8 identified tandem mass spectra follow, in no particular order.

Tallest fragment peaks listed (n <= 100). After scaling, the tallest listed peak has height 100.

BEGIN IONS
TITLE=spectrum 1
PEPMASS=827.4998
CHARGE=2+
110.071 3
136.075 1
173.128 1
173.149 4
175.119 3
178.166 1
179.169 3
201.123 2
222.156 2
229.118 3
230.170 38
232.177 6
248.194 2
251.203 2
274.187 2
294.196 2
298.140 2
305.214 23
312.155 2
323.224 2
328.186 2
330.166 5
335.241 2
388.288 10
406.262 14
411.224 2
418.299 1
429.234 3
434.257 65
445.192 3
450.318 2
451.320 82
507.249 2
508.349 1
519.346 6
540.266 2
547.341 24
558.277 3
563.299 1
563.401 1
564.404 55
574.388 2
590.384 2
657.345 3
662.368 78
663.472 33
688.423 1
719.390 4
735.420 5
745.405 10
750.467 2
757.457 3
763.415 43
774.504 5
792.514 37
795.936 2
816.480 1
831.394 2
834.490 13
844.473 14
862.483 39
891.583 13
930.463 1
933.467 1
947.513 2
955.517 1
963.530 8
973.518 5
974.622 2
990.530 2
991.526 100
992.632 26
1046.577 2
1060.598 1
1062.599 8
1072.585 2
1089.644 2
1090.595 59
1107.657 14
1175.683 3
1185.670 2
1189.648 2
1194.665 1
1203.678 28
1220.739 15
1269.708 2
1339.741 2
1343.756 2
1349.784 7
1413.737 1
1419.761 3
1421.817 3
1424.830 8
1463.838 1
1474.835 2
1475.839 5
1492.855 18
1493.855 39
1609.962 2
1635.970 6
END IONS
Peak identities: 451.32: y1 +K(+304.21), 564.40: y2 +L, 663.47: y3 +V, 792.51: y4 +E, 891.58: y5 +V, 992.63: y6 +T, 1107.66: y7 +D, 1220.74: y8 +L, 434.26: b1 +(+304.21)-E, 547.34: b2 +L, 662.37: b3 +D, 763.42: b4 +T, 862.48: b5 +V, 991.53: b6 +E, 1090.60: b7 +V, 1203.68: b8 +L, 774.50: y4-H2O, 974.62: y6-H2O, 1089.64: y7-H2O, 745.41: b4-H2O, 844.47: b5-H2O, 973.52: b6-H2O, 1072.59: b7-H2O, 1185.67: b8-H2O, 406.26: a1, 519.35: a2, 735.42: a4, 834.49: a5, 963.53: a6, 1062.60: a7, 1175.68: a8, 173.13: int(TV-CO), 201.12: int(TV), 229.12: int(LD), 312.16: int(LDT-H2O), 328.19: int(VEV), 330.17: int(LDT), 429.23: int(LDTV), 445.19: int(DTVE), 305.21: intact tag
Shortlist:
1. (+304.21)-ELDTVEVLK(+304.21) [almost certain]
Modifications: a TMTpro tag on the N-terminus and a TMTpro tag on K9; Chemical formula: C62[13C]14H130N12[15N]4O23; Share of listed intensity explained: 78%; Residues whose order the peaks leave open: none

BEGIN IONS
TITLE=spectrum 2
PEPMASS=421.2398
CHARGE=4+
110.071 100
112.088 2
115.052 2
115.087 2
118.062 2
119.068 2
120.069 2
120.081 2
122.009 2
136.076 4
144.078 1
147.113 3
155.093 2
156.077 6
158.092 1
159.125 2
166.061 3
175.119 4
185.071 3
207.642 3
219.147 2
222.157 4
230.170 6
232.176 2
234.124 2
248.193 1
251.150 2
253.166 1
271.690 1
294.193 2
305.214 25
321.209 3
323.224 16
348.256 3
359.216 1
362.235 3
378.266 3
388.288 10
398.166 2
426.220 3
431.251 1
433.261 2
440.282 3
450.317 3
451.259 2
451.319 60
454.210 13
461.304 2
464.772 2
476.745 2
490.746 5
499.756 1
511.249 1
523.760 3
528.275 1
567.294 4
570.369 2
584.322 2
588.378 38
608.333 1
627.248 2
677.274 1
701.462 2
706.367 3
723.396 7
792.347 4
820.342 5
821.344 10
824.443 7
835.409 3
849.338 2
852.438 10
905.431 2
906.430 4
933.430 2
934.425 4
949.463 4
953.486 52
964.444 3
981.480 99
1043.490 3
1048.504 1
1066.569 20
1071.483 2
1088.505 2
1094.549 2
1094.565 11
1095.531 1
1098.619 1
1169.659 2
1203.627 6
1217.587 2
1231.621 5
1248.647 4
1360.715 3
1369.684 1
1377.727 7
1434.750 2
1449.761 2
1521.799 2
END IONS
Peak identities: 451.32: y1 +K[+304.2071], 588.38: y2 +H, 701.46: y3 +I, 454.21: b1 +[+304.2071]-C[+45.9877], 567.29: b2 +L, 723.40: b3 +R, 852.44: b4 +E, 981.48: b5 +E, 1094.57: b6 +I, 1231.62: b7 +H, 570.37: y2-H2O, 1098.62: y6-NH3, 706.37: b3-NH3, 835.41: b4-NH3, 426.22: a1, 824.44: a4, 953.49: a5, 1066.57: a6, 1203.63: a7, 251.15: int(IH), 528.28: int(LREE), 110.07: immonium H, 112.09: immonium R-NH3, 305.21: intact tag
Shortlist:
1. [+304.2071]-C[+45.9877]LREEIHK[+304.2071] [highly likely]

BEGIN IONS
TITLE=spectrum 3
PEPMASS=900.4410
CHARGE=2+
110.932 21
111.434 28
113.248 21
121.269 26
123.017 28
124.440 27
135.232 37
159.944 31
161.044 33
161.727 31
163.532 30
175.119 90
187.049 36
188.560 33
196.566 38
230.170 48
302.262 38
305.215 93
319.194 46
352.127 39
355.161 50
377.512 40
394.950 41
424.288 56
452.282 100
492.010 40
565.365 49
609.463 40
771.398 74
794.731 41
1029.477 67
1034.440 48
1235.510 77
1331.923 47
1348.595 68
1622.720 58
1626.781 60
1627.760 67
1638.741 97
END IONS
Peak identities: 175.12: y1 +R, 771.40: y6, 1034.44: y8 +C[+45.9877]N, 1235.51: y10 +SN, 1348.60: y11 +L, 452.28: b1 +[+304.2071]-F, 565.37: b2 +L, 1029.48: b6, 424.29: a1, 355.16: int(PEQ), 305.22: intact tag
Shortlist:
1. [+304.2071]-FLSNC[+45.9877]NPEQLER [highly likely]

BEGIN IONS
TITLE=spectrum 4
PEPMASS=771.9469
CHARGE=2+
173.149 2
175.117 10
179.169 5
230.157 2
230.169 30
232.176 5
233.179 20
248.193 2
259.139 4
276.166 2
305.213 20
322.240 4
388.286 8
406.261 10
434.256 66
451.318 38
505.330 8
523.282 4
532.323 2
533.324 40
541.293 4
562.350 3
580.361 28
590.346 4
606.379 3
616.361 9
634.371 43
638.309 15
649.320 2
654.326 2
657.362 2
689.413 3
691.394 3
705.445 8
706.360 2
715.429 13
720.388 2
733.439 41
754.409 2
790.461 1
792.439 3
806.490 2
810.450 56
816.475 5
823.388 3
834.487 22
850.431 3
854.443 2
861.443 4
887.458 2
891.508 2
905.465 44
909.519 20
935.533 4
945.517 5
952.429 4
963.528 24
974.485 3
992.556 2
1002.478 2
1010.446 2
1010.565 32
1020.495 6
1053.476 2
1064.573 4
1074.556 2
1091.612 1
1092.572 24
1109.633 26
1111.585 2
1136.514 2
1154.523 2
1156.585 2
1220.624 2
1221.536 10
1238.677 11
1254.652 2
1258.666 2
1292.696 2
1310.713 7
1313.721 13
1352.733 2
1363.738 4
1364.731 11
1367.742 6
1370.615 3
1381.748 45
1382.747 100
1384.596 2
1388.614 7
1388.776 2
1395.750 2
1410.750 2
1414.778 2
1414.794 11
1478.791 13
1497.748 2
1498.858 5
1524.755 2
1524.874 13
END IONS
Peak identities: 451.32: y1 +K(+304.21), 580.36: y2 +E, 810.45: y4 +TE, 909.52: y5 +V, 1010.57: y6 +T, 1109.63: y7 +V, 434.26: b1 +(+304.21)-E, 533.32: b2 +V, 634.37: b3 +T, 733.44: b4 +V, 834.49: b5 +T, 963.53: b6 +E, 1092.57: b7 +E, 562.35: y2-H2O, 691.39: y3-H2O, 792.44: y4-H2O, 891.51: y5-H2O, 992.56: y6-H2O, 616.36: b3-H2O, 715.43: b4-H2O, 816.48: b5-H2O, 945.52: b6-H2O, 1074.56: b7-H2O, 406.26: a1, 505.33: a2, 606.38: a3, 705.45: a4, 806.49: a5, 935.53: a6, 1064.57: a7, 305.21: intact tag
Shortlist:
1. (+304.21)-EVTVTEEK(+304.21) [almost certain]
Modifications: a TMTpro tag on the N-terminus and a TMTpro tag on K8; Chemical formula: C55[13C]14H117N11[15N]4O23; Share of listed intensity explained: 53%; Residues whose order the peaks leave open: none

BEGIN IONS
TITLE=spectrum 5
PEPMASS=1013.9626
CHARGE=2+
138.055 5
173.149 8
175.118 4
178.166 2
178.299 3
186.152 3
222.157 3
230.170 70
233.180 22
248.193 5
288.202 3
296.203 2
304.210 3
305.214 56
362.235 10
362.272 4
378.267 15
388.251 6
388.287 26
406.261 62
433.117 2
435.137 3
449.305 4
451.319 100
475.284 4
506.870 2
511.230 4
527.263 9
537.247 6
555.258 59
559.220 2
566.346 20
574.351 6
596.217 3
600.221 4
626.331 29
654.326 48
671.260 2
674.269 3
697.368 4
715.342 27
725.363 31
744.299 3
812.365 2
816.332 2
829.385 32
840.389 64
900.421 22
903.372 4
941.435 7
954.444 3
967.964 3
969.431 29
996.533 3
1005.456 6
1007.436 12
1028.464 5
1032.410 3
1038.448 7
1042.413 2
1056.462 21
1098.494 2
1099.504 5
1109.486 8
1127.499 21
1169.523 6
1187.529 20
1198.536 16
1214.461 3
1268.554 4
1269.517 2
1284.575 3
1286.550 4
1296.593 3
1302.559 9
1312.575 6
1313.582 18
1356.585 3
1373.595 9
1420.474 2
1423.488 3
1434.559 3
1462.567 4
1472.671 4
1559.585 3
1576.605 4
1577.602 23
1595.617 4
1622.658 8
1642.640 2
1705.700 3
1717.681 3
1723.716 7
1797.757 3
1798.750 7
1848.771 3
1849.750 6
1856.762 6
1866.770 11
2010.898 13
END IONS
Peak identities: 451.32: y1 +K[+304.2071], 566.35: y2 +D, 715.34: y3 +C[+45.9877], 829.39: y4 +N, 900.42: y5 +A, 1187.53: y8 +ESA, 1302.56: y9 +D, 1373.60: y10 +A, 1472.67: y11 +V, 406.26: b1 +[+304.2071]-T, 555.26: b2 +C[+45.9877], 654.33: b3 +V, 725.36: b4 +A, 840.39: b5 +D, 969.43: b6 +E, 1056.46: b7 +S, 1127.50: b8 +A, 1198.54: b9 +A, 1312.58: b10 +N, 1576.61: b12 +C[+45.9877]D, 812.37: y4-NH3, 1169.52: y8-H2O, 537.25: b2-H2O, 1038.45: b7-H2O, 1109.49: b8-H2O, 1559.59: b12-NH3, 378.27: a1, 527.26: a2, 626.33: a3, 697.37: a4, 941.44: a6, 1028.46: a7, 1099.50: a8, 1005.46: precursor-NH3²⁺, 435.14: int(C[+45.9877]VAD), 305.21: intact tag
Shortlist:
1. [+304.2071]-TC[+45.9877]VADESAANC[+45.9877]DK[+304.2071] [highly likely]

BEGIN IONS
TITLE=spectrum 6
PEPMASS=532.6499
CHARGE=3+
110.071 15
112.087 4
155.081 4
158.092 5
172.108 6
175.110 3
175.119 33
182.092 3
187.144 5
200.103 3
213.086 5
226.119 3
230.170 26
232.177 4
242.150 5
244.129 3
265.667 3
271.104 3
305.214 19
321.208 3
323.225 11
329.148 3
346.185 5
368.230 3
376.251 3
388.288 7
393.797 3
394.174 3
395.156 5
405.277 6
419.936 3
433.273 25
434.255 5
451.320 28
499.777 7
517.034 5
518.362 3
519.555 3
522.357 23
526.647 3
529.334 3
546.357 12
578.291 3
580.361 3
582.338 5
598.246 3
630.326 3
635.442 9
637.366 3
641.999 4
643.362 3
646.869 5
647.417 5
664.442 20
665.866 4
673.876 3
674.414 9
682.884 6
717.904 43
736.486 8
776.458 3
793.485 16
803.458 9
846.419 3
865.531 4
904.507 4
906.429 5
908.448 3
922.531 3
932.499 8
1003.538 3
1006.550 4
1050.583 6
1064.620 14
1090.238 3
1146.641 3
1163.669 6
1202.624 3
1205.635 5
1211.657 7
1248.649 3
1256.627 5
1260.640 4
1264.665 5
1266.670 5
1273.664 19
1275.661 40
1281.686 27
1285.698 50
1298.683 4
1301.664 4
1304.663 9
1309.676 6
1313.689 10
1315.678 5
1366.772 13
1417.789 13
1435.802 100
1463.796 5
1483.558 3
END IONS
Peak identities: 175.12: y1 +R, 664.44: y3 +GK(+304.21), 793.49: y4 +E, 922.53: y5 +E, 1050.58: y6 +Q, 1163.67: y7 +L, 582.34: y7²⁺, 433.27: b1 +(+304.21)-Q, 546.36: b2 +L, 674.41: b3 +Q, 803.46: b4 +E, 932.50: b5 +E, 158.09: y1-NH3, 647.42: y3-NH3, 776.46: y4-NH3, 1146.64: y7-NH3, 529.33: b2-NH3, 405.28: a1, 518.36: a2, 904.51: a5, 526.65: precursor-H2O³⁺, 112.09: immonium R-NH3, 305.21: intact tag
Shortlist:
1. (+304.21)-QLQEEGK(+304.21)R [almost certain]
Modifications: a TMTpro tag on the N-terminus and a TMTpro tag on K7; Chemical formula: C56[13C]14H120N16[15N]4O21; Share of listed intensity explained: 23%; Residues whose order the peaks leave open: G6-K7

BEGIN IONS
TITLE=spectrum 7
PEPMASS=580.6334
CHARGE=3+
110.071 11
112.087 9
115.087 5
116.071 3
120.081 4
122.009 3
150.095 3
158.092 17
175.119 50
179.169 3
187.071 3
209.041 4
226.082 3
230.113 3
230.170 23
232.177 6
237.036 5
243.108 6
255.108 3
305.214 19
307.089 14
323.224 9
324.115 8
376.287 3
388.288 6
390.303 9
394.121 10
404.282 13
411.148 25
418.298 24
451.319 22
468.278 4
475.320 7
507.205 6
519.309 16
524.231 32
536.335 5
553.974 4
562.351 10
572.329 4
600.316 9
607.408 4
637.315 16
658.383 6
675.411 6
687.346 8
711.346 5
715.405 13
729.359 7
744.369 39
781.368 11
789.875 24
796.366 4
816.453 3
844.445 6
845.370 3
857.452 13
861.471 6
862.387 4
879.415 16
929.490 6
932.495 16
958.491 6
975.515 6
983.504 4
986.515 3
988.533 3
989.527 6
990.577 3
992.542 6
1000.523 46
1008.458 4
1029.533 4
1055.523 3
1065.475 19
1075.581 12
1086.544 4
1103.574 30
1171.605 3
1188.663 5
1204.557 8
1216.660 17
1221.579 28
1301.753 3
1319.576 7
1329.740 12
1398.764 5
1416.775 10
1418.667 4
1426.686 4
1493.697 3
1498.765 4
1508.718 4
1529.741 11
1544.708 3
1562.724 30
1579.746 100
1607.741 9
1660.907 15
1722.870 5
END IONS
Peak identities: 175.12: y1 +R, 324.12: y2 +C[+45.9877], 411.15: y3 +S, 524.23: y4 +L, 637.32: y5 +I, 879.42: y7 +NQ, 1008.46: y8 +E, 1065.48: y9 +G, 1221.58: y10 +R, 404.28: b1 +[+304.2071]-V, 519.31: b2 +D, 675.41: b3 +R, 861.47: b5 +GE, 975.52: b6 +N, 1103.57: b7 +Q, 1216.66: b8 +I, 1329.74: b9 +L, 1416.78: b10 +S, 158.09: y1-NH3, 307.09: y2-NH3, 394.12: y3-NH3, 507.21: y4-NH3, 862.39: y7-NH3, 1204.56: y10-NH3, 1319.58: y11-NH3, 658.38: b3-NH3, 715.41: b4-NH3, 844.45: b5-NH3, 958.49: b6-NH3, 1086.54: b7-NH3, 600.32: b8-NH3²⁺, 1398.76: b10-H2O, 376.29: a1, 1075.58: a7, 1188.66: a8, 1301.75: a9, 112.09: immonium R-NH3, 305.21: intact tag
Shortlist:
1. [+304.2071]-VDRGENQILSC[+45.9877]R [highly likely]

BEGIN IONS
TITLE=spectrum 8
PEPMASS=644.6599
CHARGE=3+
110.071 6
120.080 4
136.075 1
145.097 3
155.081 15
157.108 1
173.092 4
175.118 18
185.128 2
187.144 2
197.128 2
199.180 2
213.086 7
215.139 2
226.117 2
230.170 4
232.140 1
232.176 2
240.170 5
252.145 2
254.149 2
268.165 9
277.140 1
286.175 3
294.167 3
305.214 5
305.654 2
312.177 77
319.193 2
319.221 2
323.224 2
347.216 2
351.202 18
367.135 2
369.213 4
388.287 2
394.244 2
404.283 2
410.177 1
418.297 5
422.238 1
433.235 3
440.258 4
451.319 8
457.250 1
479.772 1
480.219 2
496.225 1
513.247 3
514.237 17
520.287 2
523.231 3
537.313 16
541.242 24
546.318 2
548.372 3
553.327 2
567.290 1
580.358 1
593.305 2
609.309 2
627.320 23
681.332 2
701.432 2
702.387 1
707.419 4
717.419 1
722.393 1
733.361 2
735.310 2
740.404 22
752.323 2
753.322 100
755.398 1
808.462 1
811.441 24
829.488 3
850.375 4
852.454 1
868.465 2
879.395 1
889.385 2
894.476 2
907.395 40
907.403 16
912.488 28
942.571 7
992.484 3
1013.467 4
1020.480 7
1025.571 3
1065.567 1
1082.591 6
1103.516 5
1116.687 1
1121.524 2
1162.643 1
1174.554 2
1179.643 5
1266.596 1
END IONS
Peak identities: 175.12: y1 +R, 312.18: y2 +H, 514.24: y4 +SD, 627.32: y5 +L, 740.40: y6 +L, 811.44: y7 +A, 912.49: y8 +T, 1025.57: y9 +L, 1082.59: y10 +G, 1179.64: y11 +P, 541.24: b2 +[+304.2071]-C[+45.9877]S, 753.32: b4 +PD, 850.38: b5 +P, 907.40: b6 +G, 1020.48: b7 +L, 1121.52: b8 +T, 157.11: y1-H2O, 294.17: y2-H2O, 410.18: y3-NH3, 496.23: y4-H2O, 609.31: y5-H2O, 305.65: y5-NH3²⁺, 722.39: y6-H2O, 894.48: y8-H2O, 1065.57: y10-NH3, 523.23: b2-H2O, 735.31: b4-H2O, 889.39: b6-H2O, 1103.52: b8-H2O, 1174.55: b9-H2O, 513.25: a2, 879.40: a6, 992.48: a7, 145.10: int(TA-CO), 155.08: int(PG), 173.09: int(TA), 185.13: int(AL), 187.14: int(LT-CO), 197.13: int(LT-H2O), 213.09: int(PD), 215.14: int(LT), 268.17: int(PGL), 286.18: int(LTA), 369.21: int(PGLT), 110.07: immonium H, 305.21: intact tag
Shortlist:
1. [+304.2071]-C[+45.9877]SPDPGLTALLSDHR [highly likely]

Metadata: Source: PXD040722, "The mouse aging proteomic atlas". This one is from Mus musculus. The peptides result from digestion with trypsin. MS used: Orbitrap Fusion Lumos.